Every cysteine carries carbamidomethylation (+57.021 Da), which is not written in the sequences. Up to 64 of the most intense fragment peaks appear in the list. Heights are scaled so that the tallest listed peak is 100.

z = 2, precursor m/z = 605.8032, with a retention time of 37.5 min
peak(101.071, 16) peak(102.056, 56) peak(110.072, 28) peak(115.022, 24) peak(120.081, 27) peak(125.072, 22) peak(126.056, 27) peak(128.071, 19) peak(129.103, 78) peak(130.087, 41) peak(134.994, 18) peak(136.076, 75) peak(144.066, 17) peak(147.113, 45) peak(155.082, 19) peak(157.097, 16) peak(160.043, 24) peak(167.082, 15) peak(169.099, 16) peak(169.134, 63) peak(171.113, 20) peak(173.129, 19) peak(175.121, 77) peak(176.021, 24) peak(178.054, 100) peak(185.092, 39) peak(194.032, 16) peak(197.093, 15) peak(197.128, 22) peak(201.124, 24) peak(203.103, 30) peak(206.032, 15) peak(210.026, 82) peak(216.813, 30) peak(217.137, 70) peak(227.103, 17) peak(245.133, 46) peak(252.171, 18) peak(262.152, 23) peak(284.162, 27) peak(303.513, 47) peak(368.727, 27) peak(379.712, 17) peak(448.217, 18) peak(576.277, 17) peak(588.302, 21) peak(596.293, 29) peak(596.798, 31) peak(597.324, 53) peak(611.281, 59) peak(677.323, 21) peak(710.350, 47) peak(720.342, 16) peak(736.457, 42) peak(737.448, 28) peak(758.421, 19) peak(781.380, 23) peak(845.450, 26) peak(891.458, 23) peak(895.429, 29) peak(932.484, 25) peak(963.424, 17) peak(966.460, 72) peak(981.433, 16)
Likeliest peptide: LMANAVYGESR, probability 0.99
Mods: none
Theoretical neutral mass: 1209.5812 Da
Error: +8.8 ppm
Backbone bonds with an ion: 8 of 10
Precursor neutral mass: 1209.592 Da
Order not fixed by the main ion series: L1-M2, G8-E9
Identified fragments:
102.056: immonium E
136.076: immonium Y
175.121: y1+
217.137: a2+
245.133: b2+
262.152: y2+
448.217: y4+
596.798: prec-H2O++
611.281: y5+
710.350: y6+
781.380: y7+
895.429: y8+
966.460: y9+

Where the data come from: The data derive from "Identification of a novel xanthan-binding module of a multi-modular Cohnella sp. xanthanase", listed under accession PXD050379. The sample is from Cohnella sp. Conditions of this sample: strain: 56 VKM B-36720; genome: JAZDQE000000000; material: culture supernatant (secretome); extract: in-gel tryptic digest. Cleavage enzyme: trypsin. Tandem mass spectra were obtained on Q Exactive HF by means of HCD fragmentation.